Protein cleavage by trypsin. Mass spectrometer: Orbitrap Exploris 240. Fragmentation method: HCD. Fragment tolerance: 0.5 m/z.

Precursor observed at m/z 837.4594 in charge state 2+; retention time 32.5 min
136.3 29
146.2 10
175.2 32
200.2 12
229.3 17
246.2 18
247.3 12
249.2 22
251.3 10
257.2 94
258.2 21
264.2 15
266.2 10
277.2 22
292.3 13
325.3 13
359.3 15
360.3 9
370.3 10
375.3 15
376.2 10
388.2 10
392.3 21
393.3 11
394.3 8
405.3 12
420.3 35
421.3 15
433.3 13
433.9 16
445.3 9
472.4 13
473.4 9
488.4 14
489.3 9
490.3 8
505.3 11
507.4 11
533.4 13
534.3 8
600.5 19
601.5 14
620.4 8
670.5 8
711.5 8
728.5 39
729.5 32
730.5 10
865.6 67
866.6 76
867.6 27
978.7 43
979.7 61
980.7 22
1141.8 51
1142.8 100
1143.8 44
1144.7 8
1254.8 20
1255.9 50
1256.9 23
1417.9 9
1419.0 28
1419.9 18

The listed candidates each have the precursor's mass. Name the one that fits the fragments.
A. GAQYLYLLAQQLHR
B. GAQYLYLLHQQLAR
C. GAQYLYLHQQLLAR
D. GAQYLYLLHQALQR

(C)
For the b and y ions, the match counts are 11 for A, 13 for B, 18 for C and 11 for D.

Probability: 99%
Labelled peaks:
m/z 136.3: imm Y
m/z 175.2: y1
m/z 229.3: a3 or y2-NH3
m/z 246.2: y2
m/z 257.2: b3
m/z 359.3: y3
m/z 392.3: a4
m/z 420.3: b4
m/z 433.3: y7++
m/z 472.4: y4
m/z 505.3: a5
m/z 533.4: b5
m/z 600.5: y5
m/z 711.5: y6-NH3
m/z 728.5: y6
m/z 865.6: y7
m/z 978.7: y8
m/z 1141.8: y9
m/z 1254.8: y10
m/z 1417.9: y11